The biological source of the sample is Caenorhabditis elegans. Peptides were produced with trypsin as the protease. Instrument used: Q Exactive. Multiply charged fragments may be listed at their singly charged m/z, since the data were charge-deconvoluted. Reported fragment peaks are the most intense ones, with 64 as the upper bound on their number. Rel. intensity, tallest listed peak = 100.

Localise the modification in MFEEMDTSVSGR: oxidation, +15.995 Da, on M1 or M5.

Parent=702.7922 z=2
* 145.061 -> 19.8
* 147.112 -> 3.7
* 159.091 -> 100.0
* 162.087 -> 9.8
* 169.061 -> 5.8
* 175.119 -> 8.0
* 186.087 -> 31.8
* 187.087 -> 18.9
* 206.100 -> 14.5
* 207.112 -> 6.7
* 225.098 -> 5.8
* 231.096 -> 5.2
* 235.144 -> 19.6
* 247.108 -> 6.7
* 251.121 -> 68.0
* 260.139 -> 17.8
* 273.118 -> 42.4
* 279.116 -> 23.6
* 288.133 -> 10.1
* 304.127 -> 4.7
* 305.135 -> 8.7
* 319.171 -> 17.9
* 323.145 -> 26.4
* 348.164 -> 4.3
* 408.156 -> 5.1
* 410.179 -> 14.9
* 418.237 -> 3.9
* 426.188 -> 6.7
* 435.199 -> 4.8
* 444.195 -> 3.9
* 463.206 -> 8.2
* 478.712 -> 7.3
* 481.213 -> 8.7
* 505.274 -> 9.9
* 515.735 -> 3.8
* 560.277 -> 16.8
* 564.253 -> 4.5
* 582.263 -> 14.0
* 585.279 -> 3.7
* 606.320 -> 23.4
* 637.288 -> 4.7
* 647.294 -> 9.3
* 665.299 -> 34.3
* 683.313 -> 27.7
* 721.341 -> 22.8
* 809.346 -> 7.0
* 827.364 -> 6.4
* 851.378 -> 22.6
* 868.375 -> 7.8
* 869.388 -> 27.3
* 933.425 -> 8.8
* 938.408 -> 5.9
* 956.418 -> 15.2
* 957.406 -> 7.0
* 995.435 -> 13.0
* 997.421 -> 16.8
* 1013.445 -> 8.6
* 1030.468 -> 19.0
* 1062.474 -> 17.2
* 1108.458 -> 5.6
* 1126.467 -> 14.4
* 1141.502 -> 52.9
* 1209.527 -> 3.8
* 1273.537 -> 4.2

With the modification at M5, the peptide reads MFEEM[Oxidation]DTSVSGR. b2 at 279.116, y9 at 997.421 and y10 at 1126.467 can be explained by M5 but not by M1.

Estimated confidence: 99%
Peak assignments: y1 175.119 | y3 319.171 | y4 418.237 | y5 505.274 | y6 606.320 | y7 721.341 | y8 868.375 | y9 997.421 | y10 1126.467 | y11 1273.537 | b2 279.116 | b3 408.156 | y8-NH3(2+) 426.188 | y9-CH4SO 933.425 | y10-CH4SO 1062.474 | y10-H2O 1108.458 | a2 251.121